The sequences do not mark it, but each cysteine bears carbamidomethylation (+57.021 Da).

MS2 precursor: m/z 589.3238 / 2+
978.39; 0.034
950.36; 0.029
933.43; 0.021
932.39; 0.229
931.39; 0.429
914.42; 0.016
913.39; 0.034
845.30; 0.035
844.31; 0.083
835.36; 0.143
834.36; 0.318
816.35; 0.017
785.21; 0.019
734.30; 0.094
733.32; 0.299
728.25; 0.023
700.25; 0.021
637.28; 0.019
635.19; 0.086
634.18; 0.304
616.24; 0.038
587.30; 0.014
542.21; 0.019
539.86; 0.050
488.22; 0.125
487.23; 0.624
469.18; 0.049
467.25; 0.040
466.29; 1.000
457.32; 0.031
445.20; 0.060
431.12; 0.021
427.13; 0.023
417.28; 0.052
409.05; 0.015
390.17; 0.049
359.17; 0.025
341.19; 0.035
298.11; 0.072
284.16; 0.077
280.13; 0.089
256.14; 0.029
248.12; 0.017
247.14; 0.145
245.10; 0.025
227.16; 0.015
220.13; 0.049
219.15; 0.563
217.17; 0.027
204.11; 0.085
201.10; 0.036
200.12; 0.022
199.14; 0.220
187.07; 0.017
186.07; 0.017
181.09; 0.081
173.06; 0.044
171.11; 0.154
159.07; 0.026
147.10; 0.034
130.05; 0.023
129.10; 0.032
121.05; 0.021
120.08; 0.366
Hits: {"VFPTVFPWGK": "high, 99%"}
Calculated mass: 1176.6332 Da; Bonds covered: 9 of 9; Taxon: Drosophila melanogaster; Residues the ladder does not order: none
Interpreted peaks: y1 (147.10) | y2 (204.11) | y3 (390.17) | y4 (487.23) | y5 (634.18) | y6 (733.32) | y7 (834.36) | y8 (931.39) | y8++ (466.29) | y9++ (539.86) | b2 (247.14) | b4 (445.20) | y1-H2O (129.10) | y2-H2O (186.07) | y4-H2O (469.18) | y5-H2O (616.24) | y7-H2O (816.35) | y8-H2O (913.39) | b4-H2O (427.13) | a2 (219.15) | a4 (417.28) | imm. F (120.08) | imm. W (159.07) | y4 13C (488.22) | y5 13C (635.19) | y6 13C (734.30) | y7 13C (835.36) | y8 13C (932.39)

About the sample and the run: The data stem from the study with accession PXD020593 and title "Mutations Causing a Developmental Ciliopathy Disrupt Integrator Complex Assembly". Organisms in this study: Drosophila melanogaster and Homo sapiens. For digestion, trypsin was used. MS instrument: Orbitrap Fusion. Fragments were measured at unit resolution, so match them within 0.5 m/z.